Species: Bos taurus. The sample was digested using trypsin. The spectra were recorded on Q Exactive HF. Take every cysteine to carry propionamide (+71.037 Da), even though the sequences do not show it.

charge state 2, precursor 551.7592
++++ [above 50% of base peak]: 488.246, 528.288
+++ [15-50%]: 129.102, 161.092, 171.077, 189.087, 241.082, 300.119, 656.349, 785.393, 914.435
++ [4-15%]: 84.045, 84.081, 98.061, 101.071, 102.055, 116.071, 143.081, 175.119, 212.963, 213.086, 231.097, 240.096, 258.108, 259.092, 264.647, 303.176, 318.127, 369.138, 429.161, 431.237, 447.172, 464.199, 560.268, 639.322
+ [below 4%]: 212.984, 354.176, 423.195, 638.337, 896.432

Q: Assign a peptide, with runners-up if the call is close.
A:
  STEEQPQQR (99%)

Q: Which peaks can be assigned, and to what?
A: 84.045: E-H2O immonium, 101.071: Q immonium, 102.055: E immonium, 161.092: a2, 171.077: b2-H2O, 175.119: y1, 189.087: b2, 213.086: internal TE-H2O, 231.097: internal TE, 240.096: internal EQ-H2O, 241.082: internal EE-H2O, 258.108: internal EQ, 259.092: internal EE, 264.647: y4 2+, 300.119: b3-H2O, 303.176: y2, 318.127: b3, 354.176: internal QPQ, 429.161: b4-H2O, 431.237: y3, 447.172: b4, 528.288: y4, 639.322: y5-NH3, 656.349: y5, 785.393: y6, 896.432: y7-H2O, 914.435: y7

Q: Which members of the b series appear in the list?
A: b2, b3 and b4.

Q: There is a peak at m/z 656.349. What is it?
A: Ion y5 is the peak at m/z 656.349: the last 5 residues (QPQQR), charge 1+.

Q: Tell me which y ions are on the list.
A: y1, y2, y3, y4, y5, y6 and y7.